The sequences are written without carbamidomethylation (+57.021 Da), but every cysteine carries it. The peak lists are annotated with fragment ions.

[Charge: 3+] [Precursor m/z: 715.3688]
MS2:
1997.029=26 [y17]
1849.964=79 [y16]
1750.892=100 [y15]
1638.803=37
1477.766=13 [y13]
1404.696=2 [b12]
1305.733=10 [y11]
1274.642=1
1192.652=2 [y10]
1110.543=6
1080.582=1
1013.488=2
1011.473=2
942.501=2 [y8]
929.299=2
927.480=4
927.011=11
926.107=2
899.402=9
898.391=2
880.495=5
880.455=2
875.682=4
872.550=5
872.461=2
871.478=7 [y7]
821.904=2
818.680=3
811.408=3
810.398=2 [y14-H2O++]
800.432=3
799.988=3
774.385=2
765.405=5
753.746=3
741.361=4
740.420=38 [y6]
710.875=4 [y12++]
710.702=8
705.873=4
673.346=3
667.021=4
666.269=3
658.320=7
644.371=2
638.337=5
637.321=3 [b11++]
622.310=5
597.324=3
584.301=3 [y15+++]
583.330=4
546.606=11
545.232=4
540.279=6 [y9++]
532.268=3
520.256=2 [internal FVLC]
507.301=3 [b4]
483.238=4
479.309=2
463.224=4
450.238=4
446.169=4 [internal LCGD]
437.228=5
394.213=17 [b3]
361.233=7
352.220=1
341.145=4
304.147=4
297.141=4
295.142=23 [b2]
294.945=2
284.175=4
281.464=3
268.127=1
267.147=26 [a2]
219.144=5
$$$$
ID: FFVLCGDLIHAMPGKPWR
Reliability: confident, 99%
Formula: C101H150N26O22S2; Mass error: -0.6 ppm; Share of listed intensity explained: 60%; Backbone bonds with an ion: 12 of 17; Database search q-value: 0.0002; Protein match: Serine/threonine-protein phosphatase CPPED1 (CPPED1, Q9BRF8); Residues: 84-101; Order not fixed by the main ion series: P13-R18

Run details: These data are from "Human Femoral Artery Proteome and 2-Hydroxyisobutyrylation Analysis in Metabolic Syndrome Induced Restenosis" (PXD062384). organism=Homo sapiens. Proteins were digested with trypsin. The mass spectrometer was timsTOF Pro. Where isotope peaks gave a fragment's charge, it was converted to its singly charged m/z.